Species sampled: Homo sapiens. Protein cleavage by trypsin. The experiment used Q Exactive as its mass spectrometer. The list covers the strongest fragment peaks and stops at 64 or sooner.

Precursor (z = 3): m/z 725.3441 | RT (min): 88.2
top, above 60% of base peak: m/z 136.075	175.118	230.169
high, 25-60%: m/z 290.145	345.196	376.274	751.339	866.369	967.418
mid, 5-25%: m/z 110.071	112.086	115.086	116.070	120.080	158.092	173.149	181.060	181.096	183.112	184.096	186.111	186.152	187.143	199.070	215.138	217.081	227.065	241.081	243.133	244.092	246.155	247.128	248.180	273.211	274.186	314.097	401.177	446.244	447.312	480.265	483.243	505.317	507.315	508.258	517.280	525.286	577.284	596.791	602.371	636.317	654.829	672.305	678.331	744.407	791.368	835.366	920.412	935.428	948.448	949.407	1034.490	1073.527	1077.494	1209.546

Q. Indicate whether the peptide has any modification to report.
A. Yes. On the peptide: a TMT 6/10/11-plex tag on the N-terminus.

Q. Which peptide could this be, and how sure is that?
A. [TMT6plex]-DYQDDTLELYNREDR, 99%

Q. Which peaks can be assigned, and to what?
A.
112.09 → immonium R-NH3
136.08 → immonium Y
158.09 → y1-NH3
175.12 → y1
187.14 → TL-CO internal
199.07 → DT-H2O internal
215.14 → TL internal
217.08 → DT internal
230.17 → intact tag
243.13 → LE internal
244.09 → QD internal
290.15 → y2
345.20 → b1
401.18 → y3-H2O
480.27 → a2
483.24 → y7(2+)
508.26 → b2
636.32 → b3
654.83 → y10(2+)
672.31 → y5-NH3
751.34 → b4
835.37 → y6-NH3
866.37 → b5
948.45 → y7-NH3
949.41 → b6-H2O
967.42 → b6
1077.49 → y8-NH3
1209.55 → b8

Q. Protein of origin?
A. YLP motif-containing protein 1 (YLPM1, P49750), residues 1233 to 1247.

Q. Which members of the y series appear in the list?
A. y1, y2, y7 and y10.

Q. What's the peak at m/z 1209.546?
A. m/z 1209.546, ion b8, the first 8 residues (DYQDDTLE), charge 1+.

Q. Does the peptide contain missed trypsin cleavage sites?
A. Yes: after R12 (1 in all).